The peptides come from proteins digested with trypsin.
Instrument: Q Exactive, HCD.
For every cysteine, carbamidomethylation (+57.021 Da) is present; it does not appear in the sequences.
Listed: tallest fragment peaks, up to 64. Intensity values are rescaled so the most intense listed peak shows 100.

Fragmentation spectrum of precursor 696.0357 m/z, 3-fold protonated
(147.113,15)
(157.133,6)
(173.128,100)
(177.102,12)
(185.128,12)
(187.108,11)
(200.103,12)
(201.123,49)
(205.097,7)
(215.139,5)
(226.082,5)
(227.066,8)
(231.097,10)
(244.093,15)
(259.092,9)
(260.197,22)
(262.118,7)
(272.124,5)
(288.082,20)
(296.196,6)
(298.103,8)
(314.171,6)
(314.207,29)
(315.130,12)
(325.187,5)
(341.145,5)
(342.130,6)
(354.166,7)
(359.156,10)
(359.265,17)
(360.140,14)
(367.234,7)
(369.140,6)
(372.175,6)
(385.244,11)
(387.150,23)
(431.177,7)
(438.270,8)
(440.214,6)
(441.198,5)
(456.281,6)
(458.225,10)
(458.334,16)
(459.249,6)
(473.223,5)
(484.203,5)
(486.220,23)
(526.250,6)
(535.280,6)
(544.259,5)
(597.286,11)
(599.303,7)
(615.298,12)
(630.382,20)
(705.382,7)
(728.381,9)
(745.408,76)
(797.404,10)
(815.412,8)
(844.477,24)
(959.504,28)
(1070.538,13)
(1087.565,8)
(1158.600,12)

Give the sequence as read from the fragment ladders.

In neutral form, the 3+ precursor at m/z 696.0357 has a mass of 2085.085 Da.

y ions: C-terminus first, starting mass water plus a proton (19.018):
y1 147.113: +128.095 = K
y2 260.197: +113.084 = L/I
y3 359.265: +99.068 = V
y4 458.334: +99.069 = V
y6 630.382: +172.048 = possibly D + G
y7 745.408: +115.026 = perhaps D
y8 844.477: +99.069 = V
y9 959.504: +115.027 = D
y10 1087.565: +128.061 = Q
y11 1158.600: +71.035 = A
Gap between the last y ion and the whole peptide (MH+): 927.49 = an unassigned stretch

b ions: N-terminus first, starting mass one proton (1.007):
b2 201.123: +200.116 = possibly L/I + S, or T + V
b3 314.207: +113.084 = L/I
b4 385.244: +71.037 = A
b5 456.281: +71.037 = A
b? 815.412: +359.131 = an unassigned stretch

Joining the ladders at b 815.412 and y 1158.600: 113.09 = L/I

That gives [200.116 Da]LAA[359.131 Da]LAQDV[115.026 Da][172.048 Da]VVLK; these steps do not settle the rest. L stands for leucine or isoleucine, which have the same mass.

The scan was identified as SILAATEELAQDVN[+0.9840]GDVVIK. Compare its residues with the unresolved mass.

Gap 200.116 -> SI (200.116)
Gap 359.131 -> TEE (359.133)
Gap 115.026 -> N[+0.9840] (115.027)
Gap 172.048 -> GD (172.048)
The peptide's calculated mass is 2085.084 Da.

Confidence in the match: almost certain, 99%
Fragment assignments: 173.128 a2 | 745.408 y7 | 201.123 b2 | 314.207 b3 | 959.504 y9 | 844.477 y8 | 387.150 DVN[+0.9840]G internal | 260.197 y2 | 288.082 N[+0.9840]GD internal | 630.382 y6 | 359.265 y3 | 458.334 y4 | 244.093 QD internal | 147.113 y1 | 360.140 TEE internal | 1070.538 y10-17 | 315.130 AQD internal | 185.128 LA internal | 200.103 AQ internal | 1158.600 y11 | 385.244 b4 | 231.097 TE internal | 797.404 b8-18 | 259.092 EE internal | 728.381 y7-17 | 1087.565 y10 | 438.270 b5-18 | 815.412 b8 | 367.234 b4-18 | 431.177 ATEE internal | 354.166 EEL-18 internal | 535.280 y10-18^2 | 314.171 ELA internal | 456.281 b5 | 372.175 EEL internal | 157.133 LA-28 internal | 342.130 TEE-18 internal | 296.196 b3-18 | 473.223 TEEL internal | 272.124 VN[+0.9840]G internal